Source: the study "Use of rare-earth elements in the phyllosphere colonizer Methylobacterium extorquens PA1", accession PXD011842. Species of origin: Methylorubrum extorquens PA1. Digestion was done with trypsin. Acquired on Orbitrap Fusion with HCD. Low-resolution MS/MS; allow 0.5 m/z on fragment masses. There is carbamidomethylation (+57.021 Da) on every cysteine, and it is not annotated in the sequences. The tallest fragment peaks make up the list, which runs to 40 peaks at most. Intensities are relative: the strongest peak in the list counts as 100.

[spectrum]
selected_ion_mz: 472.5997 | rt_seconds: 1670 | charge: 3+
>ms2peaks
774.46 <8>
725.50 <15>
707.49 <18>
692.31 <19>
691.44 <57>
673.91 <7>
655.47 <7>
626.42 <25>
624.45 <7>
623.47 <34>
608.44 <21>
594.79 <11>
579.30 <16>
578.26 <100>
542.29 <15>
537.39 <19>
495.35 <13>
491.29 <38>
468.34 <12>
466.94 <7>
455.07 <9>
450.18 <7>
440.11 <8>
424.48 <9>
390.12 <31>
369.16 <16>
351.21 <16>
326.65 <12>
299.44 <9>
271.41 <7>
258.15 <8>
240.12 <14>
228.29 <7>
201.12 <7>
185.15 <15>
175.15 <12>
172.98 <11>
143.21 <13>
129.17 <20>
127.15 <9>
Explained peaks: 175.15 y1 +R, 390.12 y3 +SQ, 491.29 y4 +T, 578.26 y5 +S, 691.44 y6 +I, 258.15 b2 +EK, 626.42 b6, 725.50 b7 +V, 240.12 b2-H2O, 495.35 b5-H2O, 707.49 b7-H2O, 466.94 precursor-H2O³⁺, 579.30 y5+i, 692.31 y6+i
Top candidate: EKPGTIVISTSQR
Conf.: 99%
Next best: none close
Modified residues: none
Elemental formula: C60H106N18O21
Theoretical neutral mass: 1414.7780 Da
Error: -0.5 ppm
Matched intensity: 54%
Cleavages seen: 7 of 12
Measured neutral mass: 1414.777 Da